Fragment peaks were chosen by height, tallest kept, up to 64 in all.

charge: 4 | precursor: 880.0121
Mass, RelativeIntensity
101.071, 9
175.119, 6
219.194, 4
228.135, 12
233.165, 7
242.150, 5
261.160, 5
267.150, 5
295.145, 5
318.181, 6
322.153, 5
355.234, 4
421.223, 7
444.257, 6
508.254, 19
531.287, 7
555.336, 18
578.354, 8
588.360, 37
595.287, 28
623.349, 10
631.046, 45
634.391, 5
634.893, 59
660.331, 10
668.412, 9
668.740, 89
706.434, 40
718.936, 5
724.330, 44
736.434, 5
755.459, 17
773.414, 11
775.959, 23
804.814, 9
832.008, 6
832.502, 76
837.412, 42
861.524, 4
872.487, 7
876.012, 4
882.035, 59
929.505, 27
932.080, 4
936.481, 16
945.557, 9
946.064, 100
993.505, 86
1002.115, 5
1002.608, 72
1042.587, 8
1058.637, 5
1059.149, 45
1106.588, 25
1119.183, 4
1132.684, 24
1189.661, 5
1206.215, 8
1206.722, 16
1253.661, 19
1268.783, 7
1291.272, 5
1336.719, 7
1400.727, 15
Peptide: (itraq8)-AAFK(itraq8)EIPAGGLVQLLFFIGVLESSVM(ox)R
Assignment confidence: 99%
Lower-ranked matches: n/a
Formula: C150[13C]14H266N38[15N]2O42S; Calculated monoisotopic mass: 3516.0039 Da; Mass error: +4.4 ppm; Cleavages seen: 20 of 26; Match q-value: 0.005; Precursor neutral mass: 3516.019 Da; Cleavage: one end was not made by the enzyme; Residues the ladder does not order: A1-E5, P7-A8
Fragment annotation: 175.119 y(1)+; 322.153 y(2)+; 421.223 y(3)+; 508.254 y(4)+; 595.287 y(5)+; 724.330 y(6)+; 837.412 y(7)+; 936.481 y(8)+; 993.505 y(9)+; 1106.588 y(10)+; 1253.661 y(11)+; 1400.727 y(12)+; 578.354 b(5)++; 1268.783 b(6)+; 634.893 b(6)++; 718.936 b(8)++; 775.959 b(10)++; 832.502 b(11)++; 882.035 b(12)++; 946.064 b(13)++; 1002.608 b(14)++; 1059.149 b(15)++; 1132.684 b(16)++; 1206.215 b(17)++; 1291.272 b(19)++; 444.257 y(4)-CH4SO+; 531.287 y(5)-CH4SO+; 660.331 y(6)-CH4SO+; 773.414 y(7)-CH4SO+; 872.487 y(8)-CH4SO+; 929.505 y(9)-CH4SO+; 1042.587 y(10)-CH4SO+; 1189.661 y(11)-CH4SO+; 1336.719 y(12)-CH4SO+; 228.135 int(VQ); 233.165 int(LF-CO); 242.150 int(QL); 261.160 int(LF); 267.150 int(FF-CO); 295.145 int(FF); 318.181 int(FIG); 355.234 int(QLL); 101.071 imm Q; 1206.722 b(17)++ 13C

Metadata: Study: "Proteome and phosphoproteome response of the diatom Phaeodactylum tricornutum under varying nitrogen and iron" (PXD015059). Derived from Phaeodactylum tricornutum. Recorded for this sample: material: cells. Proteins were subjected to digestion with trypsin. Instrument | LTQ Orbitrap Velos.